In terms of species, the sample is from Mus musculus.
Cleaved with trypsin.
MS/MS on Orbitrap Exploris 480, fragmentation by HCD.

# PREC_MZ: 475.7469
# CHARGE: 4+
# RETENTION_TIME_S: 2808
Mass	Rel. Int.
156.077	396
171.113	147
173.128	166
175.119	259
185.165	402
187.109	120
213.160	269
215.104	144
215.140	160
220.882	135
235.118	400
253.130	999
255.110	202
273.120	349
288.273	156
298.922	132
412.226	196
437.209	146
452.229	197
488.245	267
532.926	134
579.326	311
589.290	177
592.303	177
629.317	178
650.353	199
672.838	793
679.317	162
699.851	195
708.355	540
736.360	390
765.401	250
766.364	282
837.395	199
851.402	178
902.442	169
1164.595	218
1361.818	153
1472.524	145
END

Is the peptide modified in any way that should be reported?
None to report.

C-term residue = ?
H, histidine.

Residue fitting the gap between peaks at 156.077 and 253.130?
The spacing comes out at 97.053. That corresponds to proline (P), residue mass 97.053.

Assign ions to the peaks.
[(156.077, "y1 +H"), (253.130, "y2 +P"), (579.326, "y5 +PTK"), (902.442, "y8 +HDA"), (629.317, "y11^2+ +NQL"), (672.838, "y12^2+ +S"), (708.355, "y13^2+ +A"), (273.120, "b3 +GSQ"), (235.118, "y2-H2O"), (699.851, "y13-NH3^2+"), (255.110, "b3-H2O"), (171.113, "int. VA"), (185.165, "int. LV-CO"), (213.160, "int. LV")]

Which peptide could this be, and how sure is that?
{"GSQLVASNQLHDAPTKPH": "99%"}

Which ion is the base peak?
m/z 253.130 is labelled y2, which refers to the last 2 residues (PH), charge 1+.

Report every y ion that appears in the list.
y1, y2, y5, y8, y11, y12 and y13.

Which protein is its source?
Sialoadhesin (Siglec1, Q62230), residues 1567 to 1584.

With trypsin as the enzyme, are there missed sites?
None were missed.